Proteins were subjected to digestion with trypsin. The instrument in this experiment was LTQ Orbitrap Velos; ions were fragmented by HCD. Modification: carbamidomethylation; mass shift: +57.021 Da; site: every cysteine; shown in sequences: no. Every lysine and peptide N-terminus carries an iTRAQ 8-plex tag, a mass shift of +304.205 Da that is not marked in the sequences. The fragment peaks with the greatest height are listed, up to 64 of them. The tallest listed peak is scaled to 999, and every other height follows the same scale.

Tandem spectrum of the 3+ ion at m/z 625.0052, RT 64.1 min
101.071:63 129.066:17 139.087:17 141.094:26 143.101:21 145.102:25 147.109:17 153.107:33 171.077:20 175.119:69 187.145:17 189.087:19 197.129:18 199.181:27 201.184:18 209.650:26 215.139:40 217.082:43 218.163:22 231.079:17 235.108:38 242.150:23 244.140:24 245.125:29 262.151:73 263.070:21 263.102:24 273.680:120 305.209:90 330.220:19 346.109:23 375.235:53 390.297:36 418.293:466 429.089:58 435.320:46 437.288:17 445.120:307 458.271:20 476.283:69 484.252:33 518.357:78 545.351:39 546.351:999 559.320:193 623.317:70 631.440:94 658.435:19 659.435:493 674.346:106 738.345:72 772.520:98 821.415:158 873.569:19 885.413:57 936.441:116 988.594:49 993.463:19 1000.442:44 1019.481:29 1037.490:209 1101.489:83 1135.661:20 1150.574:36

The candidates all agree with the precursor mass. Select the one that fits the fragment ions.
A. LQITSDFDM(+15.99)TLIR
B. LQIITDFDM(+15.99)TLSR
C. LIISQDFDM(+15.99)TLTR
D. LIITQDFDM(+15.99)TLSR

B = LQIITDFDM(+15.99)TLSR. Matched ions (b and y): 4 for A, 16 for B, 2 for C and 12 for D.

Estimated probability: 99%
Ions assigned: 101.07 [imm Q]; 175.12 [y1]; 187.15 [int. IT-28]; 189.09 [int. TD-28]; 197.13 [int. IT-18]; 215.14 [int. IT]; 217.08 [int. TD]; 235.11 [int. DF-28]; 242.15 [int. QI]; 244.14 [y2-18]; 245.13 [y2-17]; 262.15 [y2]; 263.07 [int. DM(+15.99)]; 263.10 [int. DF]; 305.21 [tag ion]; 375.24 [y3]; 390.30 [a1]; 418.29 [b1]; 458.27 [y4-18]; 476.28 [y4]; 518.36 [a2]; 546.35 [b2]; 559.32 [y5-64]; 623.32 [y5]; 631.44 [a3]; 659.44 [b3]; 674.35 [y6-64]; 738.35 [y6]; 772.52 [b4]; 821.42 [y7-64]; 873.57 [b5]; 885.41 [y7]; 936.44 [y8-64]; 988.59 [b6]; 1000.44 [y8]; 1037.49 [y9-64]; 1101.49 [y9]; 1135.66 [b7]; 1150.57 [y10-64]